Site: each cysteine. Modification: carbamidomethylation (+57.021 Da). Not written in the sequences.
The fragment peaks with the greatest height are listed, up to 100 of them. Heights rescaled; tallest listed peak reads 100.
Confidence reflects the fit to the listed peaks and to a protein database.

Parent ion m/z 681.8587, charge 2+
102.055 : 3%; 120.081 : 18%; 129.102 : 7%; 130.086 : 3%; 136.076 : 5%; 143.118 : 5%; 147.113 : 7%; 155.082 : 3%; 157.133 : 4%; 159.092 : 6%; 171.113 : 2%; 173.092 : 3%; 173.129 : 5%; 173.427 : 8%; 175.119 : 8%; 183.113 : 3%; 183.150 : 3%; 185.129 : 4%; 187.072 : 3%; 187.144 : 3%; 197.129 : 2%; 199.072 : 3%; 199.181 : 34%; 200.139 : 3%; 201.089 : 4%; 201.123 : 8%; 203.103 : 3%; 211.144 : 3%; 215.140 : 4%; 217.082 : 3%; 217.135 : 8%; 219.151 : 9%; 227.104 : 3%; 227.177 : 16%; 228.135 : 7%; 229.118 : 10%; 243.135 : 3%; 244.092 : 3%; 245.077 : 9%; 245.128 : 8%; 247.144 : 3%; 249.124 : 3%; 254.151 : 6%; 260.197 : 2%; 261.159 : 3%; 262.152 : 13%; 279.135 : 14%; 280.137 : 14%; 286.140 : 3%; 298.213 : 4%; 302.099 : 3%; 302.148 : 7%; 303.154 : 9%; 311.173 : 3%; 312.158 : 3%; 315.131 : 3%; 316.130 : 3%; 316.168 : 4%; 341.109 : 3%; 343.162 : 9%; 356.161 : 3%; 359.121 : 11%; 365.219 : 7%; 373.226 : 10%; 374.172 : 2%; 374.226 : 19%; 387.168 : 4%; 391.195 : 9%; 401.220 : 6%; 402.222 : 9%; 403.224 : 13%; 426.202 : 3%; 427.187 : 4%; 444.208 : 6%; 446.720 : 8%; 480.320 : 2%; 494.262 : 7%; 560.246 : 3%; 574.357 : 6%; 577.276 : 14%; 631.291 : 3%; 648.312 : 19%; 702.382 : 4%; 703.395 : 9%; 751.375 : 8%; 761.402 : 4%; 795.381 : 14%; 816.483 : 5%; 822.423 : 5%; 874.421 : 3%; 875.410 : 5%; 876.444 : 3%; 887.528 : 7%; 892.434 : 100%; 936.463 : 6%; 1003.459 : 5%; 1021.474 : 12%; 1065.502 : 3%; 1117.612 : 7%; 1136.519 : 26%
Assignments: 147.113 = y1 +K, 365.219 = y3 +FA, 494.262 = y4 +E, 751.375 = y6 +AW, 822.423 = y7 +A, 936.463 = y8 +N, 1065.502 = y9 +E, 1136.519 = y10 +A, 227.177 = b2 +IL, 298.213 = b3 +A, 129.102 = y1-H2O, 130.086 = y1-NH3, 200.139 = y2-H2O, 201.123 = y2-NH3, 199.181 = a2, 315.131 = internal-AEN, 387.168 = internal-AWE, 102.055 = immonium E, 120.081 = immonium F, 159.092 = immonium W
Top candidate: ILAENAAWEFAK
ID confidence: firm, 99%
PTMs: none | Chemical formula: C64H95N15O18 | Measured neutral mass: 1361.703 Da | Stretches of unproven order: A7-W8, F10-A11

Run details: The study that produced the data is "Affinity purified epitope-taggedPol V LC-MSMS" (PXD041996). Species of origin: Arabidopsis thaliana. The proteins were cleaved with trypsin. These are HCD spectra acquired on Q Exactive.